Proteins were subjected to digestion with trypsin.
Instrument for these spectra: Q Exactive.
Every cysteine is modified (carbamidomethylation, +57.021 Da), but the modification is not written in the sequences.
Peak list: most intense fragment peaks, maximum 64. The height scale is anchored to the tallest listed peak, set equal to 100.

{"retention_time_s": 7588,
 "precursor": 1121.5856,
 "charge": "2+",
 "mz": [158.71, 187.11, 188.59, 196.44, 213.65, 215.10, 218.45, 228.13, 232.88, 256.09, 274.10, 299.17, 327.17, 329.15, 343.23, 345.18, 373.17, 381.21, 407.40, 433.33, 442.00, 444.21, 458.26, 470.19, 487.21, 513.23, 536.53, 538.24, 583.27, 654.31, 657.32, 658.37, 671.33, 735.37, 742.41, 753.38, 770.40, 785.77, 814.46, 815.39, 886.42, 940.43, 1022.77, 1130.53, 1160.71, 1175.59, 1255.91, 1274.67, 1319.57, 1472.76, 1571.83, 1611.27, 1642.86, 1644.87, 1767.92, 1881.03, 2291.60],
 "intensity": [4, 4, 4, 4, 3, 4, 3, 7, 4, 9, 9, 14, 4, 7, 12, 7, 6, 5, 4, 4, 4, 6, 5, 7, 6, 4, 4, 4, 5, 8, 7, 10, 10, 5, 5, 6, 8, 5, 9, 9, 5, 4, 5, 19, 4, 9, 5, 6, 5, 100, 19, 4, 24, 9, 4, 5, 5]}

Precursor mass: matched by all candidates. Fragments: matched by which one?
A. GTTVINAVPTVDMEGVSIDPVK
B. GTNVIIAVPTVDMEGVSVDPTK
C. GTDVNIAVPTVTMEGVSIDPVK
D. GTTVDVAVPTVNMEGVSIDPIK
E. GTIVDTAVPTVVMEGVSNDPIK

Option C. Tally of matched b and y ions: 4 for A, 0 for B, 14 for C, 0 for D and 0 for E.

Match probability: 99%
Assignments:
1472.76 → y14
1642.86 → y16
1571.83 → y15
299.17 → internal NIA
343.23 → y3
658.37 → y6
671.33 → b7
256.09 → b3-H2O
1175.59 → y11
274.10 → b3
814.46 → y8
654.31 → b7-NH3
770.40 → b8
329.15 → internal DVN
470.19 → b5-NH3
345.18 → a4
228.13 → internal NI
753.38 → b8-NH3
1274.67 → y12
487.21 → b5
373.17 → b4
458.26 → y4
583.27 → b6-NH3
742.41 → a8
215.10 → internal DV
187.11 → internal VS